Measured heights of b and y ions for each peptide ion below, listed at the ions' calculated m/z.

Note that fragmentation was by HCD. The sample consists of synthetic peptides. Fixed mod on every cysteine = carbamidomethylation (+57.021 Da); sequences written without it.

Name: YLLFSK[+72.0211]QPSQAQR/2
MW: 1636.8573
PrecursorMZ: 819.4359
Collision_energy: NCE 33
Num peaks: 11
175.12 20 y1
277.15 64 b2
303.18 7 y2
374.21 9 y3
390.24 17 b3
686.36 100 y6
814.42 31 y7
1014.53 21 y8
1101.56 54 y9
1248.63 59 y10
1361.72 21 y11

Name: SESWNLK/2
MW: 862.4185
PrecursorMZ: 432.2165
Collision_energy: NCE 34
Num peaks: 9
147.11 37 y1
217.08 60 b2
260.20 42 y2
304.11 4 b3
324.18 2 y5²⁺
374.24 48 y3
560.32 23 y4
647.35 100 y5
776.39 8 y6

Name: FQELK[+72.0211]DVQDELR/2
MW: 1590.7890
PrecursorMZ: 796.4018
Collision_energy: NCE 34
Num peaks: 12
175.12 89 y1
276.13 71 b2
288.20 30 y2
405.18 40 b3
417.25 39 y3
532.27 14 y4
660.33 28 y5
759.40 55 y6
874.43 96 y7
1074.54 82 y8
1187.63 57 y9
1316.67 100 y10

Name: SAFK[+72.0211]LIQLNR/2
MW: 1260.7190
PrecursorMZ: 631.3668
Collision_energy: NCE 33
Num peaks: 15
159.08 8 b2
175.12 14 y1
289.16 12 y2
306.14 7 b3
402.25 15 y3
478.80 3 y7²⁺
506.26 11 b4
530.30 39 y4
552.33 3 y8²⁺
619.34 6 b5
643.39 68 y5
732.43 2 b6
756.47 100 y6
956.59 40 y7
1103.66 17 y8

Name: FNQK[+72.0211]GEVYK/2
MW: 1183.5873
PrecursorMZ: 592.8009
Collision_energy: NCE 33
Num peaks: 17
147.11 40 y1
262.12 39 b2
310.18 67 y2
390.18 16 b3
398.22 2 y6²⁺
409.24 26 y3
462.25 7 y7²⁺
519.27 4 y8²⁺
538.29 9 y4
590.29 5 b4
595.31 100 y5
647.31 1 b5
776.36 3 b6
795.42 68 y6
875.43 2 b7
923.48 37 y7
1037.53 31 y8

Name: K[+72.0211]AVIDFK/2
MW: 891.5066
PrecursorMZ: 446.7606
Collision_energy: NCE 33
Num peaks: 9
147.11 100 y1
272.16 37 b2
294.18 81 y2
371.23 45 b3
409.21 27 y3
484.31 3 b4
522.29 17 y4
621.36 27 y5
692.40 29 y6

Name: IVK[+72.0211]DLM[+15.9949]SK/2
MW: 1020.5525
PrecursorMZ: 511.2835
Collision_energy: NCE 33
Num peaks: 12
147.11 79 y1
213.16 30 b2
234.14 14 y2
381.18 18 y3
405.21 11 y6²⁺
413.28 4 b3
454.74 21 y7²⁺
494.26 31 y4
528.30 4 b4
609.29 49 y5
809.41 100 y6
908.48 27 y7

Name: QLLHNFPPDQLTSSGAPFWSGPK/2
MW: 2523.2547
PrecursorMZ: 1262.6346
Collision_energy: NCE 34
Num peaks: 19
147.11 22 y1
242.15 29 b2
244.17 29 y2
301.19 66 y3
355.23 28 b3
388.22 53 y4
492.29 15 b4
574.30 23 y5
606.34 30 b5
753.40 39 b6
818.41 96 b15²⁺
818.42 96 y7
886.44 46 y17²⁺
946.48 25 y9
1033.51 22 y10
1221.59 21 y12
1462.73 23 y14
1674.81 17 y16
1771.86 100 y17

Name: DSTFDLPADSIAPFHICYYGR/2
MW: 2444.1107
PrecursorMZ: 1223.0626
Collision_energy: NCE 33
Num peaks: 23
175.12 49 y1
232.14 5 y2
304.11 11 b3
395.20 6 y3
451.18 7 b4
558.27 6 y4
566.21 20 b5
642.30 11 y10²⁺
679.29 7 b6
718.30 26 y5
742.36 6 y12²⁺
831.38 16 y6
883.92 27 y15²⁺
940.46 7 y16²⁺
968.44 15 y7
1115.51 11 y8
1212.56 100 y9
1283.60 47 y10
1396.68 13 y11
1483.72 28 y12
1598.74 9 y13
1669.78 7 y14
1766.83 52 y15

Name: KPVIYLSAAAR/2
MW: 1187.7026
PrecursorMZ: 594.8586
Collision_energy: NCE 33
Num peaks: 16
175.12 38 y1
226.15 19 b2
246.16 3 y2
317.19 3 y3
325.22 19 b3
388.23 6 y4
438.31 13 b4
475.26 24 y5
530.81 15 y10²⁺
588.35 30 y6
601.37 7 b5
714.45 4 b6
751.41 84 y7
864.49 87 y8
963.56 54 y9
1060.61 100 y10